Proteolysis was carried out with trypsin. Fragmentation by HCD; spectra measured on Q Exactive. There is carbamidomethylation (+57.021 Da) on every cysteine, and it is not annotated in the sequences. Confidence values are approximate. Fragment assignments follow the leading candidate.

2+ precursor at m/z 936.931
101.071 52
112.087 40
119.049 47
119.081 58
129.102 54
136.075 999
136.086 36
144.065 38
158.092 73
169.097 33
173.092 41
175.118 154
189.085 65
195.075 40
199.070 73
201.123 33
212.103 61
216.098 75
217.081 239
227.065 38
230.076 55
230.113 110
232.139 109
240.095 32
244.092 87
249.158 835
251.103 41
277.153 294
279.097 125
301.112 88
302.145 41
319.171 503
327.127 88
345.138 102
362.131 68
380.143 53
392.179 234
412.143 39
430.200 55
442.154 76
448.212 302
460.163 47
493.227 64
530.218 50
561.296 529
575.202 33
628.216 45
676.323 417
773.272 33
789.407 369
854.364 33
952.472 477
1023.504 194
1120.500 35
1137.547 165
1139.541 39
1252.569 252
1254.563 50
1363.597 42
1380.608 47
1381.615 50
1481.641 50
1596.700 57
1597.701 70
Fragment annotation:
ion	m/z
y1 +R	175.118
y2 +G	232.139
y3 +S	319.171
y4 +E	448.212
y5 +L	561.296
y6 +D	676.323
y7 +L	789.407
y8 +Y	952.472
y9 +A	1023.504
y10 +N	1137.547
y11 +D	1252.569
y14 +DTQ	1596.700
b2 +LY	277.153
b3 +D	392.179
b4 +T	493.227
y1-NH3	158.092
y3-NH3	302.145
y4-H2O	430.200
y12-NH3	1363.597
a2	249.158
int. DT-CO	189.085
int. DT-H2O	199.070
int. TQ-H2O	212.103
int. QD-CO	216.098
int. DT	217.081
int. DN	230.076
int. TQ	230.113
int. QD	244.092
int. YD-CO	251.103
int. YD	279.097
int. DNA	301.112
int. DTQ-H2O	327.127
int. DTQ	345.138
int. YDT-H2O	362.131
int. YDT	380.143
int. DTQD	460.163
imm Q	101.071
imm R-NH3	112.087
imm Y	136.075
y14 13C	1597.701
Suggested sequence: LYDTQDNAYLDLESGR (99%)
Modified residues: none | Calculated mass: 1871.8537 Da | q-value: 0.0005